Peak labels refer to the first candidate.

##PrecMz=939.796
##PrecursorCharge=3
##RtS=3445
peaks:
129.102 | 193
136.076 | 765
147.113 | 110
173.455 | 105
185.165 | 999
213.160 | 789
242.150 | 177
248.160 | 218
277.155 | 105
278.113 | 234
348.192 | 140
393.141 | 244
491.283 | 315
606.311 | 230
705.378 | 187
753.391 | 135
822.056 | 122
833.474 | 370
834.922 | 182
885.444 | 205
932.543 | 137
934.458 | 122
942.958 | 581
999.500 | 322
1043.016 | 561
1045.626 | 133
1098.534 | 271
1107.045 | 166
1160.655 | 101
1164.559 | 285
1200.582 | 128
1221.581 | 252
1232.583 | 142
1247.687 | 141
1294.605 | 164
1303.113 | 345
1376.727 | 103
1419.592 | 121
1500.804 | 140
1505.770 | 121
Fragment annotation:
y(1)+ +K 147.113
y(2)+ +T 248.160
y(5)+ +SGV 491.283
y(6)+ +D 606.311
y(7)+ +V 705.378
y(8)+ +K 833.474
y(9)+ +V 932.543
y(10)+ +L 1045.626
y(11)+ +D 1160.655
y(12)+ +S 1247.687
y(13)+ +E 1376.727
y(14)+ +E 1505.770
y(14)++ 753.391
y(15)++ +Y 834.922
y(16)++ +T 885.444
y(17)++ +D 942.958
y(18)++ +I 999.500
y(19)++ +S 1043.016
y(20)++ +Q 1107.045
y(21)++ +D 1164.559
y(22)++ +N 1221.581
y(23)++ +Y 1303.113
b(2)+ +IV 213.160
y(1)-H2O+ 129.102
y(20)-NH3++ 1098.534
b(11)-H2O+ 1294.605
a(2)+ 185.165
internal YN 278.113
internal YND 393.141
imm(Y) 136.076
Proposed peptide: IVYNDQSIDTYEESDLVKVDSGVTK, probability 99%
Modifications: none; Calculated mass: 2816.3604 Da; Share of listed intensity explained: 87%; Bonds covered: 21 of 24; Source protein: Ribonucleoside-diphosphate reductase (nrdA, A0AA86AKR6); Position in protein: 442-466; Observed mass: 2816.366 Da; Order not fixed by the main ion series: I1-V2, S21-V23

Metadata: The study's record names Sulfurospirillum multivorans and Sulfurospirillum cavolei NBRC 109482. Sample conditions: material: cells; extract: crude extract, short SDS gel cleanup. For digestion, trypsin was used. Instrument: Orbitrap Fusion (fragmentation by HCD).